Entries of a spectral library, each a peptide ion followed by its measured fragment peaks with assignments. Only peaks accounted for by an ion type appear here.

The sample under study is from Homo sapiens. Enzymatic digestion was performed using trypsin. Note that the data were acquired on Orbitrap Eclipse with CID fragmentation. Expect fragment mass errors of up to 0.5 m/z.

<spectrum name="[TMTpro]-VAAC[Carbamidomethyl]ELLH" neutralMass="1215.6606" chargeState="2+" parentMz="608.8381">
<peak_mz>269.17 404.27 475.26 546.44 599.71 706.40 813.44 835.45 836.48 948.53 949.56 1061.61 1062.62</peak_mz>
<RelativeIntensity>7 5 5 13 15 5 6 32 5 48 9 100 28</RelativeIntensity>
<ion>"y2" "b1" "b2" "b3" "prec-H2O^2" "b4" "y7" "b5" "b5 iso1" "b6" "b6 iso1" "b7" "b7 iso1"</ion>
</spectrum>
Conf.: 99%